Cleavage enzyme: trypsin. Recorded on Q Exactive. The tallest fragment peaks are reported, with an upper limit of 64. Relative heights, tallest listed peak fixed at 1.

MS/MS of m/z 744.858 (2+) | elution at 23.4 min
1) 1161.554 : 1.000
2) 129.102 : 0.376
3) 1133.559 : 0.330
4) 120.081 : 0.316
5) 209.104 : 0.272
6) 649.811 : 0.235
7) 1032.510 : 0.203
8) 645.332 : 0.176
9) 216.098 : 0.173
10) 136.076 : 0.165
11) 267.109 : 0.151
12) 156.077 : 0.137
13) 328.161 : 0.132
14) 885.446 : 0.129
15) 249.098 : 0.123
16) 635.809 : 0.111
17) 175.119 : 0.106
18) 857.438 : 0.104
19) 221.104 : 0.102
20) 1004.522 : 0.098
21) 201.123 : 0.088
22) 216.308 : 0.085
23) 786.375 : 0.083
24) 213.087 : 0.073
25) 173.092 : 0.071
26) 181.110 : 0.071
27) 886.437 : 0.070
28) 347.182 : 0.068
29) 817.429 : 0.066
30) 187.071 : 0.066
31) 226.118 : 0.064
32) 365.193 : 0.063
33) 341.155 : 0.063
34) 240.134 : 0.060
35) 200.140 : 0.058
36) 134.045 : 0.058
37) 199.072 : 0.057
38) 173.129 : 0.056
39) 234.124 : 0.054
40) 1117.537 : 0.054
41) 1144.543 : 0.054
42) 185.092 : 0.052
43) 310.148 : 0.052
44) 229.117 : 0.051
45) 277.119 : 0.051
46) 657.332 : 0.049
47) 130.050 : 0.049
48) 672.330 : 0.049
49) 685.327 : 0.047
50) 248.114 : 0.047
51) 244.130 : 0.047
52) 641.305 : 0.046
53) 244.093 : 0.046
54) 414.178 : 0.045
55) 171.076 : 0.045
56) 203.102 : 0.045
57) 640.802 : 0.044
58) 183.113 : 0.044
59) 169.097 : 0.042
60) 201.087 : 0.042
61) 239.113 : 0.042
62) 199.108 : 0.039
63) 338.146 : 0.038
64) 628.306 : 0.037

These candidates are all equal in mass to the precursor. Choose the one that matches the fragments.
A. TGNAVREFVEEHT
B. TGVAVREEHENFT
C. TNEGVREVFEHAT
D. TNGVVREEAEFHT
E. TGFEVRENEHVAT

TNEGVREVFEHAT, listed as C.

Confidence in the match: very strong
Fragment assignments:
y3 328.161
b2 216.098
b6 657.332
b7 786.375
b8 885.446
b9 1032.510
b10 1161.554
b11^2 649.811
b12^2 685.327
y2-H2O 173.092
y3-H2O 310.148
y11-H2O^2 628.306
b2-NH3 199.072
b11-H2O^2 640.802
a9 1004.522
a10 1133.559
internal EHA 338.146
internal FEH 414.178
immonium F 120.081
b11-H2O^2 M+1 641.305